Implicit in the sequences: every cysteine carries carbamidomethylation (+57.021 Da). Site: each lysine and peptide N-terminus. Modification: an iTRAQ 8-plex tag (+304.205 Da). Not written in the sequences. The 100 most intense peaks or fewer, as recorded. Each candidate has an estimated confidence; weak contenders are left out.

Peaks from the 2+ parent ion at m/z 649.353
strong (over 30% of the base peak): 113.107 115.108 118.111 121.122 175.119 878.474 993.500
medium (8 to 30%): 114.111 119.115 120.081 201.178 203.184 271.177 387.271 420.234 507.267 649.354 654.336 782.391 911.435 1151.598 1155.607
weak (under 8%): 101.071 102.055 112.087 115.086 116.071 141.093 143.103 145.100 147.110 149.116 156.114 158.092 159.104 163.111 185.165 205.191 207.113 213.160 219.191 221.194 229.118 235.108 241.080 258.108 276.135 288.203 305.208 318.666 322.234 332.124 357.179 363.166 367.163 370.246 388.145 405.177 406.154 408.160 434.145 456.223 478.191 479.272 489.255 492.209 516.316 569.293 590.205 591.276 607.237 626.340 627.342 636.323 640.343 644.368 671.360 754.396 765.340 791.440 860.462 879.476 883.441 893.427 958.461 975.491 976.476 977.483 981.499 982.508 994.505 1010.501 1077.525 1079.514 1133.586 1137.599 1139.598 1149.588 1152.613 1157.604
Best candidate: DSFQEVLR
Assignment confidence: near certain
Formula: C50[13C]7H92N15[15N]O18
Calculated mass: 1296.6981 Da
Observed mass: 1296.691 Da
Residues whose order the peaks leave open: none
Ion assignments: 175.119 y1, 288.203 y2, 387.271 y3, 516.316 y4, 644.368 y5, 791.440 y6, 878.474 y7, 420.234 b1, 507.267 b2, 654.336 b3, 782.391 b4, 911.435 b5, 1010.501 b6, 158.092 y1-NH3, 271.177 y2-NH3, 370.246 y3-NH3, 860.462 y7-H2O, 489.255 b2-H2O, 636.323 b3-H2O, 893.427 b5-H2O, 993.500 b6-NH3, 479.272 a2, 626.340 a3, 754.396 a4, 883.441 a5, 982.508 a6, 640.343 precursor-H2O(2+), 649.354 precursor(2+), 185.165 int. VL-CO, 207.113 int. SF-CO, 213.160 int. VL, 229.118 int. EV, 235.108 int. SF, 258.108 int. QE, 276.135 int. FQ, 363.166 int. SFQ, 405.177 int. FQE, 492.209 int. SFQE, 101.071 imm. Q, 102.055 imm. E, 112.087 imm. R-NH3, 305.208 whole tag, 113.107 reporter ion, 114.111 reporter ion, 115.108 reporter ion, 118.111 reporter ion, 119.115 reporter ion, 121.122 reporter ion, 627.342 a3+i, 879.476 y7+i, 994.505 b6-NH3+i

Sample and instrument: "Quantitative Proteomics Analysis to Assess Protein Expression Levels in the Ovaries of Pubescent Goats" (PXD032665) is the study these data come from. The sample is from Capra hircus. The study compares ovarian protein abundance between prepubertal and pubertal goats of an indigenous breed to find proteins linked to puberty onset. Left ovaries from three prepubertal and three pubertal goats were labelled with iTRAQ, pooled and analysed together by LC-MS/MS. Recorded for this sample: strain: Anhui white goat; material: ovary; itraq mix: prepubertal and pubertal ovaries. Enzymatic digestion was performed using trypsin. The spectra were recorded on Q Exactive HF.